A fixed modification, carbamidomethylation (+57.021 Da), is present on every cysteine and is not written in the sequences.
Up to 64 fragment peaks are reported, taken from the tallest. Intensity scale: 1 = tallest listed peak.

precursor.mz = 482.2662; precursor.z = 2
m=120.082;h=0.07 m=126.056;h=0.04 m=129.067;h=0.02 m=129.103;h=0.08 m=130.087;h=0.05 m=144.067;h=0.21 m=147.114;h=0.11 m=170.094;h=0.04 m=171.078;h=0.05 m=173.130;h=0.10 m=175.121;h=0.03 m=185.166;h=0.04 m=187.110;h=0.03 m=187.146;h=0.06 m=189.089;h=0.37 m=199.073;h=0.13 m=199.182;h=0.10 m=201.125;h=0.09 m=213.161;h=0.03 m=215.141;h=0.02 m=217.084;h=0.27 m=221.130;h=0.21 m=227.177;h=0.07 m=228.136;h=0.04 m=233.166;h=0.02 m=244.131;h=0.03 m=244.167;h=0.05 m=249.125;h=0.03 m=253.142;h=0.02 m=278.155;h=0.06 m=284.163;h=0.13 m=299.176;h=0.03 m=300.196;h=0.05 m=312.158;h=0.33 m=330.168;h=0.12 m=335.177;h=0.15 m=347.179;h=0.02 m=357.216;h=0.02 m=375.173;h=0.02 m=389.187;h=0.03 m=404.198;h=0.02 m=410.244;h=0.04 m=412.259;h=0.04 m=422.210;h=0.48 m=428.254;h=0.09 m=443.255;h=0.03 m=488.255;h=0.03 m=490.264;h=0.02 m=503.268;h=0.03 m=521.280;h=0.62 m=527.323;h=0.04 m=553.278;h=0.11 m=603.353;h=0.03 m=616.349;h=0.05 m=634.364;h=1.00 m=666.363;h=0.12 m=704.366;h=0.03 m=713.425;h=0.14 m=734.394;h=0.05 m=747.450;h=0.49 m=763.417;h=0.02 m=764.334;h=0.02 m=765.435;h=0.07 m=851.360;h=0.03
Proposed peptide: DTILVSGMK
Reliability: almost certain, 99%
Alternative assignments: none in contention
Mods: none
Chemical formula: C41H74N10O14S
Monoisotopic mass: 962.5107 Da
Mass error: +7.4 ppm
Cleavages seen: 7 of 8
Residues the ladder does not order: D1-T2
Fragment assignments: 129.103 (y1-H2O), 130.087 (y1-NH3), 147.114 (y1), 185.166 (internal LV-CO), 187.110 (internal VS), 187.146 (internal TI-CO), 189.089 (a2), 199.073 (b2-H2O), 199.182 (internal IL-CO), 213.161 (internal LV), 215.141 (internal TI), 217.084 (b2), 227.177 (internal IL), 244.131 (internal VSG), 278.155 (y2), 300.196 (internal LVS), 312.158 (b3-H2O), 330.168 (b3), 335.177 (y3), 357.216 (internal LVSG), 375.173 (internal VSGM), 404.198 (y4-H2O), 422.210 (y4), 443.255 (b4), 503.268 (y5-H2O), 521.280 (y5), 616.349 (y6-H2O), 634.364 (y6), 747.450 (y7)

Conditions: Material from Homo sapiens was analysed. Fragmentation method: HCD.